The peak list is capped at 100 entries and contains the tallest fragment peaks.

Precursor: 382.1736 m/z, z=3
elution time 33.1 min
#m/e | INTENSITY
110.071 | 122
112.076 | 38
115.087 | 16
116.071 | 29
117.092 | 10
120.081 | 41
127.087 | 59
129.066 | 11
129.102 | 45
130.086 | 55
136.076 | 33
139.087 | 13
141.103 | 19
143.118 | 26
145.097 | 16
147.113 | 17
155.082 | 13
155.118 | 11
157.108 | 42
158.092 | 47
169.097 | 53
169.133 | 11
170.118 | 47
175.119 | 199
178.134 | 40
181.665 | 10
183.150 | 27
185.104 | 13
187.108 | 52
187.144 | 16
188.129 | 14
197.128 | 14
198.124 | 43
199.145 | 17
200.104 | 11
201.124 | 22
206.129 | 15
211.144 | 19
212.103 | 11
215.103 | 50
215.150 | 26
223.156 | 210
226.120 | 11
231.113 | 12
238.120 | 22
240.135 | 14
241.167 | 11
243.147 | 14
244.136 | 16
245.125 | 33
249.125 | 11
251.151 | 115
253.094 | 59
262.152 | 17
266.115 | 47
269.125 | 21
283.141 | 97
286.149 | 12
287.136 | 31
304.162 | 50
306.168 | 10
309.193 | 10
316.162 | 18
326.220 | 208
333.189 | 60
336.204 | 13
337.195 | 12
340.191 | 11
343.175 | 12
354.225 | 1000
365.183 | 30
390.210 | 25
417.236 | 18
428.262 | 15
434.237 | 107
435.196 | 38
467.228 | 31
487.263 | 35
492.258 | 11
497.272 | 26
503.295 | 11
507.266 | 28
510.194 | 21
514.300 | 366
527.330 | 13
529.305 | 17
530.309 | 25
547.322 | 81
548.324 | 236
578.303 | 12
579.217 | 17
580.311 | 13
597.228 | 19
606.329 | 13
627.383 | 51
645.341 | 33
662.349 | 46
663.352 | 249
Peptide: DHQESLMER
Match probability: 90%
Alternatives: none found
Modified residues: none | Error: +1.0 ppm | Intensity explained: 12% | Bond coverage: 5 of 8 | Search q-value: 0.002 | Protein: Polyphosphate kinase (ppk, P9WHV9) | Position in protein: 730-738 | Taxon: Mycobacterium tuberculosis | Neutral mass: 1143.499 Da
Fragment matches:
| m/z | ion |
|---|---|
| 110.071 | imm(H) |
| 157.108 | y1-18 |
| 158.092 | y1-17 |
| 175.119 | y1 |
| 253.094 | b2 |
| 286.149 | y2-18 |
| 287.136 | y2-17 |
| 304.162 | y2 |
| 510.194 | b4 |
| 579.217 | b5-18 |
| 597.228 | b5 |

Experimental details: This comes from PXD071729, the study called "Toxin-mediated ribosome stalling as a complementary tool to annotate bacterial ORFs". This one is from Mycobacterium tuberculosis H37Rv. The digest was prepared with trypsin. Source instrument: Orbitrap Eclipse.